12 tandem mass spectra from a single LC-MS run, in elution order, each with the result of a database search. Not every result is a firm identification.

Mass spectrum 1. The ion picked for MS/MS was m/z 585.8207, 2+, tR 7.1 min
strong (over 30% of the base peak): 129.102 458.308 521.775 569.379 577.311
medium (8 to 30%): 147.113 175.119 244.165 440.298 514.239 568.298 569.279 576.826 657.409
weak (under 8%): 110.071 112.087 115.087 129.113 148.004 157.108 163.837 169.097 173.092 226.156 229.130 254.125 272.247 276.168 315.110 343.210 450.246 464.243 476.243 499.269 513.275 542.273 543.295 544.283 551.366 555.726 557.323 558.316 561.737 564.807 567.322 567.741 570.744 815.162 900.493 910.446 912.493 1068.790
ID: NRQDRVSAPK
Probability: 90%
Calculated mass: 1169.6265 Da | Observed mass: 1169.627 Da | Order taken from the database: N1-R2, Q3-D4, R5-A8
Identified fragments: 112.087 immonium R-NH3, 129.102 y1-H2O, 129.113 immonium R, 147.113 y1, 226.156 y2-H2O, 244.165 y2, 254.125 b2-NH3, 343.210 RVS internal, 464.243 b8 2+, 514.239 b4, 577.311 precursor-NH3 2+, 657.409 y6, 900.493 y8, 910.446 b8-NH3

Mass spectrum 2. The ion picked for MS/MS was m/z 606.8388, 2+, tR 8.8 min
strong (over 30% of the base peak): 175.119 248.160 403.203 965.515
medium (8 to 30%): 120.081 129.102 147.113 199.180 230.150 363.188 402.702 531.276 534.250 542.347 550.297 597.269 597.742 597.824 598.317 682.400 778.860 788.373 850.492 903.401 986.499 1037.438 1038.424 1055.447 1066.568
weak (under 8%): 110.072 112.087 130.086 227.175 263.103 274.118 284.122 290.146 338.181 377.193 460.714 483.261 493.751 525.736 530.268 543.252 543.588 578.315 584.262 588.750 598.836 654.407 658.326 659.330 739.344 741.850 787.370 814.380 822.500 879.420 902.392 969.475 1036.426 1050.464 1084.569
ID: LLGRNQPADTK
Probability: 99%
Calculated mass: 1211.6622 Da | Observed mass: 1211.663 Da | Order taken from the database: G3-N5, P7-A8
Identified fragments: 112.087 immonium R-NH3, 129.102 y1-H2O, 130.086 y1-NH3, 147.113 y1, 199.180 a2, 227.175 b2, 230.150 y2-H2O, 248.160 y2, 284.122 PAD internal, 363.188 y3, 483.261 b9 2+, 493.751 y9 2+, 531.276 y5, 550.297 y10 2+, 654.407 a6, 659.330 y6, 682.400 b6, 850.492 b8, 965.515 b9, 969.475 y9-NH3, 986.499 y9, 1066.568 b10

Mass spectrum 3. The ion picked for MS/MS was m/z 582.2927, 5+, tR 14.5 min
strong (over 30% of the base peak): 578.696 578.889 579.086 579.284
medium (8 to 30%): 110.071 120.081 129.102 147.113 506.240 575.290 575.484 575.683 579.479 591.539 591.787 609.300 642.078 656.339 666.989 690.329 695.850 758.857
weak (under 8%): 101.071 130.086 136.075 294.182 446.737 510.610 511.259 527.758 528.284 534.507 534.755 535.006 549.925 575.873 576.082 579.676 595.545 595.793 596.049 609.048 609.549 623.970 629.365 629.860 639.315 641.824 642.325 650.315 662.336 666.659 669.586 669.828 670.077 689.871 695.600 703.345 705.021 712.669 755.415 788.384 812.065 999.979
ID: QSQGKHEQAHRQQITEEHVQAYFK
Probability: 90%
Calculated mass: 2906.4172 Da | Observed mass: 2906.427 Da | Order taken from the database: Q1-E7, A9-E16, A21-Y22
Identified fragments: 101.071 a1, 110.071 immonium H, 120.081 immonium F, 129.102 y1-H2O, 130.086 y1-NH3, 136.075 immonium Y, 147.113 y1, 294.182 y2, 446.737 y7 2+, 511.259 y8 2+, 528.284 y4, 578.696 precursor-H2O 5+, 578.889 precursor-NH3 5+, 579.086 precursor-NH3 5+ isotope, 579.284 precursor-NH3 5+ 2nd isotope, 639.315 y5-NH3, 656.339 y5, 662.336 y16 3+, 705.021 y17 3+, 755.415 y6, 999.979 b17-NH3 2+

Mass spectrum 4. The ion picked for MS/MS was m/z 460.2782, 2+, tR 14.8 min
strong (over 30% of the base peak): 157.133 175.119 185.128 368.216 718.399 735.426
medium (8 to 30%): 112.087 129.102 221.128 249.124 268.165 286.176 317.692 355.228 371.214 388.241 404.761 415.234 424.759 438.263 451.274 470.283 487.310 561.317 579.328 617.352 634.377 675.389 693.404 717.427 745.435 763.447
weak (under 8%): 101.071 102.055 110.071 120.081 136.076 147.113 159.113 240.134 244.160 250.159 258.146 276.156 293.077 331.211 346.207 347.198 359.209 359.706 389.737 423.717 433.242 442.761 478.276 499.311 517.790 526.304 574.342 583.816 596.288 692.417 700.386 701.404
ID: AITFVGRR
Probability: 99%
Calculated mass: 918.5399 Da | Observed mass: 918.542 Da | Order taken from the database: G6-R7
Identified fragments: 112.087 immonium R-NH3, 120.081 immonium F, 157.133 a2, 175.119 y1, 185.128 b2, 221.128 TF-CO internal, 244.160 y4 2+, 249.124 TF internal, 268.165 b3-H2O, 286.176 b3, 317.692 y5 2+, 359.209 y6-H2O 2+, 359.706 y6-NH3 2+, 368.216 y6 2+, 371.214 y3-NH3, 388.241 y3, 415.234 b4-H2O, 424.759 y7 2+, 433.242 b4, 451.274 precursor-H2O 2+, 470.283 y4-NH3, 487.310 y4, 617.352 y5-NH3, 634.377 y5, 718.399 y6-NH3, 735.426 y6, 745.435 b7

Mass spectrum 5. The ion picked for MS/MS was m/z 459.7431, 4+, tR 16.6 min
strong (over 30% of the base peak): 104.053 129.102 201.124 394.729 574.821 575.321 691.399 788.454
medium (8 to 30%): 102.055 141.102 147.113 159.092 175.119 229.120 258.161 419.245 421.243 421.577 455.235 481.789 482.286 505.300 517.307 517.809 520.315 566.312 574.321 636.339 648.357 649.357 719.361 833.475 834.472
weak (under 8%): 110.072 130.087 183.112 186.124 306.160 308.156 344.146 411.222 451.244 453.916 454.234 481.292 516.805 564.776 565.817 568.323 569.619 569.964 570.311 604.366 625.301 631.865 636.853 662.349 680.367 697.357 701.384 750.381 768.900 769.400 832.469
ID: IWVNGKEMKNPQTYK
Probability: 90%
Calculated mass: 1834.9400 Da | Observed mass: 1834.943 Da | Order taken from the database: I1-W2, K6-K9, P11-Q12, T13-Y14
Identified fragments: 102.055 immonium E, 104.053 immonium M, 129.102 y1-H2O, 130.087 y1-NH3, 147.113 y1, 159.092 immonium W, 411.222 y3, 455.235 precursor-H2O 4+, 570.311 b5, 636.339 y5, 662.349 y11 2+, 719.361 y12 2+, 750.381 y6, 768.900 y13 2+, 769.400 y13 2+ isotope

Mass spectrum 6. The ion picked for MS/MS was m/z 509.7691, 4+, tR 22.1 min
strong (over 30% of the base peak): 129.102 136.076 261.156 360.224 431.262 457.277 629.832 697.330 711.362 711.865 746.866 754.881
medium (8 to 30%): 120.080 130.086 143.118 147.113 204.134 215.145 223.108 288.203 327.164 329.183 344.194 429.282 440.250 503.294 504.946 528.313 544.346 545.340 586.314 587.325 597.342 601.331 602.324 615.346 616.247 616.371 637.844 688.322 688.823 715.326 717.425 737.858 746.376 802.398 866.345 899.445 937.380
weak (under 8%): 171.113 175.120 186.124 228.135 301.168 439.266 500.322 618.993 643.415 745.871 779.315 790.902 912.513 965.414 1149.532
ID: KTNIASYSCRPGDVIAVGGK
Probability: 99%
Calculated mass: 2035.0521 Da | Observed mass: 2035.047 Da | Order taken from the database: K1-N3, C9-R10, P11-D13
Identified fragments: 129.102 y1-H2O, 130.086 y1-NH3, 136.076 immonium Y, 143.118 AV-CO internal, 147.113 y1, 171.113 AV internal, 186.124 y2-H2O, 204.134 y2, 228.135 NI internal, 261.156 y3, 327.164 b3-NH3, 329.183 TNI internal, 344.194 b3, 360.224 y4, 429.282 a4, 431.262 y5, 439.266 b4-H2O, 440.250 b4-NH3, 457.277 b4, 500.322 a5, 528.313 b5, 544.346 y6, 586.314 y12 2+, 615.346 b6, 629.832 y13 2+, 643.415 y7, 688.322 b13-H2O 2+, 688.823 b13-NH3 2+, 697.330 b13 2+, 711.362 y14 2+, 711.865 y14 2+ isotope, 737.858 b14-H2O 2+, 745.871 y15-H2O 2+, 746.376 y15-H2O 2+ isotope, 746.866 b14 2+, 754.881 y15 2+, 912.513 y10

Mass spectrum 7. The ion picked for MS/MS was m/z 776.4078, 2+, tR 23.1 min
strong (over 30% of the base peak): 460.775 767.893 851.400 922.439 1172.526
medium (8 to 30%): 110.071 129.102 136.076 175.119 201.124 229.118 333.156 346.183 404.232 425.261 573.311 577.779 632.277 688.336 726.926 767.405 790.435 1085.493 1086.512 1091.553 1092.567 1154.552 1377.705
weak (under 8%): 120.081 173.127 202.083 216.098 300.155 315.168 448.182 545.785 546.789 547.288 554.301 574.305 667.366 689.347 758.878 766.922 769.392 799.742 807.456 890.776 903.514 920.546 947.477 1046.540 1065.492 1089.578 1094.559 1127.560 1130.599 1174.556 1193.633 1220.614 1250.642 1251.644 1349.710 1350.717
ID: NSLMADIPREHIR
Probability: 99%
Calculated mass: 1550.7987 Da | Observed mass: 1550.801 Da | Order taken from the database: N1-S2, M4-D6, P8-R9, H11-I12
Identified fragments: 110.071 immonium H, 173.127 SL-CO internal, 175.119 y1, 201.124 SL internal, 202.083 b2, 229.118 DI internal, 300.155 ADI internal, 315.168 b3, 404.232 y6 2+, 425.261 y3, 460.775 y7 2+, 554.301 y4, 632.277 b6, 667.366 y11-NH3 2+, 689.347 b12 2+, 767.405 precursor-H2O 2+, 767.893 precursor-NH3 2+, 790.435 y6-NH3, 807.456 y6, 903.514 y7-NH3, 920.546 y7, 1089.578 y9-NH3, 1127.560 b10, 1220.614 y10-NH3, 1350.717 y11, 1377.705 b12

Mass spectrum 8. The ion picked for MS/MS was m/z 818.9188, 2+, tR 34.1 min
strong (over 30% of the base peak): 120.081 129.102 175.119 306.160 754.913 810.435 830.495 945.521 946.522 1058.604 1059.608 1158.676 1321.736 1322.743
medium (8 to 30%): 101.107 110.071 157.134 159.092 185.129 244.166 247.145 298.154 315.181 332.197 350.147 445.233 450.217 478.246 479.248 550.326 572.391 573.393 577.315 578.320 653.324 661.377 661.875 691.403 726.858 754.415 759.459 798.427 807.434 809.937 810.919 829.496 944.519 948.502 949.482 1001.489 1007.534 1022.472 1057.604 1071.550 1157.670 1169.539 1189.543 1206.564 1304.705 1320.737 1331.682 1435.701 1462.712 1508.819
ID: ALFVGMEQAVREMR
Probability: 90%
Calculated mass: 1635.8225 Da | Observed mass: 1635.823 Da | Order taken from the database: A1-L2, G5-E7, Q8-E12
Identified fragments: 120.081 immonium F, 157.134 a2, 175.119 y1, 185.129 b2, 306.160 y2, 332.197 b3, 445.233 y7 2+, 653.324 y11 2+, 726.858 y12 2+, 1001.489 y8-NH3, 1189.543 y10-NH3, 1206.564 y10, 1331.682 b12, 1462.712 b13
Probable second peptide in the scan: KWYVIDAADKVLGR, charge 2, m/z 817.46; its peaks: 315.181 b2, 478.246 b3, 572.391 y5, 577.315 b4, 944.519 y9, 1057.604 y10

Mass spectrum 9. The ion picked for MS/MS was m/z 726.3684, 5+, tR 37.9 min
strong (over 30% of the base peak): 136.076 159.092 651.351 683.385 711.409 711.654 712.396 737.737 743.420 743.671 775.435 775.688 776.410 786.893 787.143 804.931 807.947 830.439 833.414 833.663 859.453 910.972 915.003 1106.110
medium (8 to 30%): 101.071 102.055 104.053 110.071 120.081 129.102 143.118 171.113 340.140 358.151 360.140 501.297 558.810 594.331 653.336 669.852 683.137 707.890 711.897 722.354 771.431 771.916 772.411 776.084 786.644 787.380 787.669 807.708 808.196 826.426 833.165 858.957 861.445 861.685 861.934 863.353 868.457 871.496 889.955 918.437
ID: AVTMSDSNGYIYDPDGISPEKLAWVMELKNKR
Probability: 60%
Observed mass: 3626.806 Da
Identified fragments: 102.055 immonium E, 104.053 immonium M, 136.076 immonium Y, 143.118 a2, 159.092 immonium W, 171.113 b2, 737.737 y19 3+, 776.084 y20 3+, 830.439 y21 3+, 863.353 b9, 871.496 y14 2+, 915.003 y15 2+, 1106.110 y19 2+

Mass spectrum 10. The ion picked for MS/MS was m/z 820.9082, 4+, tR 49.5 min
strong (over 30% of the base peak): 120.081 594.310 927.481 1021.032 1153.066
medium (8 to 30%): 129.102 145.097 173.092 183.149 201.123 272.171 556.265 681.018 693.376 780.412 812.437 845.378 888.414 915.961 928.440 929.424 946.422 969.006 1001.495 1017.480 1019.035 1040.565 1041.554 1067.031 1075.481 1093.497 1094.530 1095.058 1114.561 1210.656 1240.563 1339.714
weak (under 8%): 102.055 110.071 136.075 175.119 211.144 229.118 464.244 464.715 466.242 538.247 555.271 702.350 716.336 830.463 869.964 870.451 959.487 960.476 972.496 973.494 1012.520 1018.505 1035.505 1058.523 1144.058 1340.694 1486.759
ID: NTHLSYETFFPLGSAEFEGIIFSVPNHAR
Probability: 99%
Calculated mass: 3279.5989 Da | Observed mass: 3279.604 Da | Order taken from the database: N1-L4, S5-Y6, G13-F17, G19-I20, P25-A28
Identified fragments: 102.055 immonium E, 110.071 immonium H, 120.081 immonium F, 136.075 immonium Y, 175.119 y1, 183.149 PL-CO internal, 201.123 LS internal, 211.144 PL internal, 464.244 y8 2+, 464.715 b8-H2O 2+, 466.242 b4, 538.247 b9-H2O 2+, 594.310 y5, 681.018 y19 3+, 693.376 y6, 716.336 b6, 780.412 y7, 845.378 b7, 915.961 y17 2+, 927.481 y8, 946.422 b8, 972.496 y18 2+, 1012.520 y19-NH3 2+, 1021.032 y19 2+, 1040.565 y9, 1075.481 b9-H2O, 1093.497 b9, 1210.656 y11, 1240.563 b10, 1339.714 y12

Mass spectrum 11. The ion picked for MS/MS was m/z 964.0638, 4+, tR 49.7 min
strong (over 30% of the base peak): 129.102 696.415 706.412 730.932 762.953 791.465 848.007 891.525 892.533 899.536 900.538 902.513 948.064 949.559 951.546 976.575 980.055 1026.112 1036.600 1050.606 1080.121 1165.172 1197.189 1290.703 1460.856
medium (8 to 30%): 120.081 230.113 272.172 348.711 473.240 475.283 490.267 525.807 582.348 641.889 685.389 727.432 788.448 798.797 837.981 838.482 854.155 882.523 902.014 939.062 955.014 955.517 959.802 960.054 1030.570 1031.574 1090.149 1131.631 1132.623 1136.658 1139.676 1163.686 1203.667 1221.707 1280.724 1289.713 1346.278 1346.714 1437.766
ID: KSLNEIKDKLLELGLSLGVQVDPSLLTGPVPQAKPR
Probability: 99%
Calculated mass: 3852.2088 Da | Observed mass: 3852.226 Da | Order taken from the database: K1-I6, K7-L11, P23-L25, P29-V30, P31-K34, P35-R36
Identified fragments: 272.172 y2, 348.711 y6 2+, 475.283 y9 2+, 525.807 y10 2+, 582.348 y11 2+, 641.889 b11 2+, 685.389 b6, 696.415 y6, 706.412 b12 2+, 730.932 y14 2+, 762.953 b13 2+, 788.448 y15 2+, 791.465 b14 2+, 837.981 y16 2+, 838.482 y16 2+ isotope, 848.007 b15 2+, 882.523 b16-H2O 2+, 891.525 b16 2+, 892.533 y8, 902.014 y17 2+, 902.513 y17 2+ isotope, 939.062 b17-H2O 2+, 948.064 b17 2+, 949.559 y9, 951.546 y18 2+, 959.802 precursor-NH3 4+, 960.054 precursor-NH3 4+ isotope, 976.575 b18 2+, 980.055 y19 2+, 1026.112 b19 2+, 1036.600 y20 2+, 1050.606 y10, 1080.121 y21 2+, 1090.149 b20 2+, 1136.658 y22 2+, 1139.676 b21 2+, 1163.686 y11, 1165.172 y23 2+, 1197.189 b22 2+, 1221.707 y24 2+, 1280.724 b24-NH3 2+, 1460.856 y14
Probable second peptide in the scan: QTLFFSATMPPVIAGFAK, charge 2, m/z 963.51; its peaks: 230.113 b2, 490.267 b4, 899.536 y9, 1030.570 y10, 1131.631 y11

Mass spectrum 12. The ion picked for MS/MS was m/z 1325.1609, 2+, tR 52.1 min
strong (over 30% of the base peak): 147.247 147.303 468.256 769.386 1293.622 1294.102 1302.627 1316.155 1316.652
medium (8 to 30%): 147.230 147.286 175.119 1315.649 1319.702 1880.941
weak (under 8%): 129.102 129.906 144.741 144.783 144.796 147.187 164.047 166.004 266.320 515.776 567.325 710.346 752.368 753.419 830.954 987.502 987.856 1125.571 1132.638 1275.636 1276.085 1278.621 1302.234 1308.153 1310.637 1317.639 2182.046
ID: RVPDVSDTNFMVQIMGQLGASVER
Probability: 60%
Observed mass: 2648.307 Da
Identified fragments: 175.119 y1, 468.256 b4, 567.325 b5, 752.368 b7-NH3, 769.386 b7, 1316.155 precursor-H2O 2+, 1316.652 precursor-NH3 2+, 1880.941 y17, 2182.046 y20

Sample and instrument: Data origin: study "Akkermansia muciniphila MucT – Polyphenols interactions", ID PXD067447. Species sampled: Akkermansia muciniphila ATCC BAA-835. Recorded for this sample: strain: MucT (ATCC BAA-835); material: cells; medium: basal medium; treatment: vehicle control; time: 12 h. Protease used: trypsin. For these measurements the instrument was Orbitrap Exploris 480 and fragmentation was done by HCD.